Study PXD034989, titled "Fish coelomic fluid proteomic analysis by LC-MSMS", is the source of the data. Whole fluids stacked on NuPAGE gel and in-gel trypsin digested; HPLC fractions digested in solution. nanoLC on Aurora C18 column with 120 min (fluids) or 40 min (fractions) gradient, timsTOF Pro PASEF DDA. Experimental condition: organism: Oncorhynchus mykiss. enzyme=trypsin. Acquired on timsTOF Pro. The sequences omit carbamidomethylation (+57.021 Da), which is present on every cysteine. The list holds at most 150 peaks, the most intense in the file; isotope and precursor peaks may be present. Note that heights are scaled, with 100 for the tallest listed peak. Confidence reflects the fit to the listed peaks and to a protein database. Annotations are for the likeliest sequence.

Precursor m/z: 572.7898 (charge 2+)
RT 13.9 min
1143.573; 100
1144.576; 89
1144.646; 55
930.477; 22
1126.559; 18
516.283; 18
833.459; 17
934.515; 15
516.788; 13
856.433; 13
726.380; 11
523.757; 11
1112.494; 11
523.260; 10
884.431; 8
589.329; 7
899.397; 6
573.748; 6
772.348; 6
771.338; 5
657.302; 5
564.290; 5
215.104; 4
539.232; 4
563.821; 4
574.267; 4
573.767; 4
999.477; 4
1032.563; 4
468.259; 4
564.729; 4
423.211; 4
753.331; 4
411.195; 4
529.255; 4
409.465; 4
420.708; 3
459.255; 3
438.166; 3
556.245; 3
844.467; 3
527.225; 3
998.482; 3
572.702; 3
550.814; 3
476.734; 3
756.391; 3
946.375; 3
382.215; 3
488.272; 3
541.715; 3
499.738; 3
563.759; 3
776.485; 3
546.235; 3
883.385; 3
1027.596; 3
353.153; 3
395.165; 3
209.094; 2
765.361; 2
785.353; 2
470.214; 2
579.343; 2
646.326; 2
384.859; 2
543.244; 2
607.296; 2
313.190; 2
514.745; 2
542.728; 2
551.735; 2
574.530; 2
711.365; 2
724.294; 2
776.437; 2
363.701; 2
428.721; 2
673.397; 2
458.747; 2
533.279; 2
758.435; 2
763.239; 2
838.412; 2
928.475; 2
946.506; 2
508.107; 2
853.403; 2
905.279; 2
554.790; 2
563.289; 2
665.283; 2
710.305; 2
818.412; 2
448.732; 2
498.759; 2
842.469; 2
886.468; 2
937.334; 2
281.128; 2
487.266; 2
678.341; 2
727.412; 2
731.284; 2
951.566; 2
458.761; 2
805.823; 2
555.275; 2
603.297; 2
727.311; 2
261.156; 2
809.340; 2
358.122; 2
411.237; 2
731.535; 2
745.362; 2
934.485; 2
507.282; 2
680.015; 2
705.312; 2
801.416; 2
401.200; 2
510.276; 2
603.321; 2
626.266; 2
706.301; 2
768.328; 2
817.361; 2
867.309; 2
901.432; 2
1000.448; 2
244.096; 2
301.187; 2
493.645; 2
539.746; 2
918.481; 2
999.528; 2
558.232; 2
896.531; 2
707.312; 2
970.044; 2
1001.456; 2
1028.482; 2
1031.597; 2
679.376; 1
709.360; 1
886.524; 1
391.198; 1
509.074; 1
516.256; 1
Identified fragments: y2 +NK (261.156), y5 +TNI (589.329), y6 +H (726.380), y6^2+ (363.701), y8 +GF (930.477), y9^2+ +D (523.260), b2 +VD (215.104), b5 +GFH (556.245), b6 +T (657.302), b7 +N (771.338), b8 +I (884.431), b9 +N (998.482), b9^2+ (499.738), y6-17 (709.360), y7-17 (856.433), y7-17^2+ (428.721), y9-17 (1028.482), y9-17^2+ (514.745), b7-18 (753.331), parent (1144.576), y9^2+ M+1 (523.757)
Likeliest peptide: VDGFHTNINK
ID confidence: 99%
Elemental formula: C50H77N15O16; Theoretical neutral mass: 1143.5673 Da; Precursor mass error: -1.9 ppm; Matched intensity: 28%; Bond coverage: 8 of 9; Precursor neutral mass: 1143.565 Da